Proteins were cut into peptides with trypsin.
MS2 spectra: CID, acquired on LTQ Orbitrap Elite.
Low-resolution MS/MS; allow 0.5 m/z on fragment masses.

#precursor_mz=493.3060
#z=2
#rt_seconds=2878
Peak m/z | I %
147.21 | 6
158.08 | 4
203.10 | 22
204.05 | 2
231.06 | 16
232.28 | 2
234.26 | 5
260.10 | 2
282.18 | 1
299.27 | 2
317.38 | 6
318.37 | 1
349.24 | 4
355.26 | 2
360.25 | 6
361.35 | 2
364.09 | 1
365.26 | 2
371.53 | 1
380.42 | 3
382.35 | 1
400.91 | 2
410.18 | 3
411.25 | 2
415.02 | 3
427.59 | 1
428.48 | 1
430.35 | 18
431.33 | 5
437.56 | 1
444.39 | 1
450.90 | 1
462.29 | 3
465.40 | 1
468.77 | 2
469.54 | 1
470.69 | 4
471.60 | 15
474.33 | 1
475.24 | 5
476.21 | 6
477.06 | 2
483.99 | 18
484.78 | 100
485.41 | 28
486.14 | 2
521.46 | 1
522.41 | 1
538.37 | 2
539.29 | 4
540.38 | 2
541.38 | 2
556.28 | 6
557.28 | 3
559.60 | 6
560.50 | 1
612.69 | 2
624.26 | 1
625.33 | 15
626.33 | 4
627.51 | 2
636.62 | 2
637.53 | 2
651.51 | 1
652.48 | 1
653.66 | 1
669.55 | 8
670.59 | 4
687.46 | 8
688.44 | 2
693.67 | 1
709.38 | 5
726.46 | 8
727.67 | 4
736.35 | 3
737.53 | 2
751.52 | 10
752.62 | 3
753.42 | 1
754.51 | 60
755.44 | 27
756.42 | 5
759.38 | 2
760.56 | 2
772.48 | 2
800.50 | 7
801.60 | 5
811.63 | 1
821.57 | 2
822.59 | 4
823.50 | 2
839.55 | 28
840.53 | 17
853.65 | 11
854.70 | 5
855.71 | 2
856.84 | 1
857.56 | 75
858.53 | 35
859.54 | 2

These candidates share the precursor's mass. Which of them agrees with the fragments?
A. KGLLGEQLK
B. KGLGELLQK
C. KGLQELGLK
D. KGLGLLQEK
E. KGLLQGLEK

C
Totals of matched b and y ions: 11 for A, 8 for B, 16 for C, 9 for D and 9 for E.

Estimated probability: 0.99
Fragment matches: {"prec-H2O++": 484.78, "y8": 857.56, "y8 iso1": 858.53, "b8": 839.55, "y4": 430.35, "b7": 726.46, "b6": 669.55, "y6": 687.46, "y7": 800.50, "y3": 317.38, "b5": 556.28, "y1": 147.21, "y4 iso1": 431.33, "b7-NH3": 709.38, "a2": 158.08, "b6 iso1": 670.59, "b8-NH3": 822.59, "b5-NH3": 539.29, "b5 iso1": 557.28, "b5-H2O": 538.37, "b8-H2O": 821.57, "y6 iso1": 688.44, "b8-NH3 iso1": 823.50, "b5-NH3 iso1": 540.38}